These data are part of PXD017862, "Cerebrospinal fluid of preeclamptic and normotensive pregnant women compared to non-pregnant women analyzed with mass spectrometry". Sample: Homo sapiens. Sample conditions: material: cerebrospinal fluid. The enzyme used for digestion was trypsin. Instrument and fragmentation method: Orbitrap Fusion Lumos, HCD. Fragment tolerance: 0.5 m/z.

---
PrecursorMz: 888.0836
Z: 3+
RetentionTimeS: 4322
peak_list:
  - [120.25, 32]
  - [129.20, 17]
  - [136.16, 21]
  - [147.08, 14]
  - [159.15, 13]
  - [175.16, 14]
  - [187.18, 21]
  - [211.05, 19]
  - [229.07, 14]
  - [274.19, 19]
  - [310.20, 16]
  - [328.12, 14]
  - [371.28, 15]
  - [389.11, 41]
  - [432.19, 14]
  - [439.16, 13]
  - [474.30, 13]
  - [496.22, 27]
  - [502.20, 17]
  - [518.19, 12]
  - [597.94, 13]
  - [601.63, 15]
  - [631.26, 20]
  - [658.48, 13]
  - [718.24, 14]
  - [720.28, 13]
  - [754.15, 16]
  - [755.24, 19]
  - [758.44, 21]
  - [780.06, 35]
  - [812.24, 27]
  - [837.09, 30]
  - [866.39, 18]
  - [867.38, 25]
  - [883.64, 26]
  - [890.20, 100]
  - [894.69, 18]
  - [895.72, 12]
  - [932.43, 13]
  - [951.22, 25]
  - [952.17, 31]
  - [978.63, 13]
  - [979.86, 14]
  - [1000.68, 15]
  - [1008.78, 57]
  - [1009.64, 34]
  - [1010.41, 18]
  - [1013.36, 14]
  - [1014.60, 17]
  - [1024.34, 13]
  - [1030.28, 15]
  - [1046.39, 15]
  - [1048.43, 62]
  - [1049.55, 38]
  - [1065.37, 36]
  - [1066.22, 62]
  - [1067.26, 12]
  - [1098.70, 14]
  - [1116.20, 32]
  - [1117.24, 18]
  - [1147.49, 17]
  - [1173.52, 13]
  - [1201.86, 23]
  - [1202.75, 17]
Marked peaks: {"147.08": "y1", "474.30": "y4", "658.48": "y6", "780.06": "y17^2", "866.39": "y20^2", "894.69": "y21^2", "979.86": "y24^2", "1008.78": "y25^2", "932.43": "b11", "1046.39": "b13", "328.12": "a3 or y3-18"}
Shortlist:
1) Q(+0.98)Q(+0.98)PPHGGGGGGGGGGGAAMDPASSGPSKAKK: 30%
2) QQ(+0.98)PPHGGGGGGGGGGGAAMDPASSGPSKAKK via the M+1 peak: 15%
3) Q(+0.98)QPPHGGGGGGGGGGGAAMDPASSGPSKAKK via the M+1 peak: 5%
4) other: 50%
Deamidation and a 13C precursor both add about 1 Da.